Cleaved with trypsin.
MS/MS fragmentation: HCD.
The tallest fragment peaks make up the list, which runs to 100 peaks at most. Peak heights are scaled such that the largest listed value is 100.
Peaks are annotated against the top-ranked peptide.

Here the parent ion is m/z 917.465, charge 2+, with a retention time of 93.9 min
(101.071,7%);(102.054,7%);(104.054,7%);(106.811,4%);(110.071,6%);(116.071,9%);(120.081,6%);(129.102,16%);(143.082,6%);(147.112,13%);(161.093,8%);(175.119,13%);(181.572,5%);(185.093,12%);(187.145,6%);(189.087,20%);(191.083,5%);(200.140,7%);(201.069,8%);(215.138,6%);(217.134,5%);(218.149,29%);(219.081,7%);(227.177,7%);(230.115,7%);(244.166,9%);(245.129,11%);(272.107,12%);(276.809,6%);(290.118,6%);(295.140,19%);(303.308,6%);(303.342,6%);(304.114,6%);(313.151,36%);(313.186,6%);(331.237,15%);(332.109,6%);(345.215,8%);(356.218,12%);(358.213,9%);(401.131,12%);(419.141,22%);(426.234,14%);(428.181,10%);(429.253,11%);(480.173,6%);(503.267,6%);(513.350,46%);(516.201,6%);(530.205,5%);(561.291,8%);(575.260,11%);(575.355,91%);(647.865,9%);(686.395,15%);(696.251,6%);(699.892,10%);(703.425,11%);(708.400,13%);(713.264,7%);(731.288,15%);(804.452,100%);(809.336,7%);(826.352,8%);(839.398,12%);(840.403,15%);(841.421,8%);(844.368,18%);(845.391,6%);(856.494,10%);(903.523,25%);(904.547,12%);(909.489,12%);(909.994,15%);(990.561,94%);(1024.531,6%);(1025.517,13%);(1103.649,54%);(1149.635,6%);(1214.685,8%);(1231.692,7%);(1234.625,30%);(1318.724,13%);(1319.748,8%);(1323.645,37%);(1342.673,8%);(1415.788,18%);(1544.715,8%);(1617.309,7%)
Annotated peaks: 101.071 imm Q; 120.081 imm F; 129.102 y(1)-H2O; 147.112 y(1); 161.093 a(2); 185.093 int PS; 189.087 b(2); 200.140 y(2)-H2O; 217.134 int PF-CO; 218.149 y(2); 230.115 int TQ; 245.129 int PF; 295.140 int PSQ-H2O; 304.114 b(3); 313.151 int PSQ; 331.237 y(3); 332.109 int TDD; 358.213 int PFI; 401.131 b(4)-H2O; 419.141 b(4); 426.234 int PSQL; 428.181 int DPSQ; 516.201 b(5); 575.355 y(5); 686.395 y(6)-NH3; 699.892 y(13)-NH3²⁺; 703.425 y(6); 708.400 y(13)²⁺; 713.264 b(7)-H2O; 731.288 b(7); 804.452 y(7); 826.352 b(8)-H2O; 844.368 b(8); 903.523 y(8); 990.561 y(9); 1103.649 y(10); 1214.685 y(11)-NH3; 1231.692 y(11); 1318.724 y(12); 1415.788 y(13)
Candidate: STDDPSQLSVTQPFIAK
Reliability: 0.99
Mods: none | Explained intensity: 62%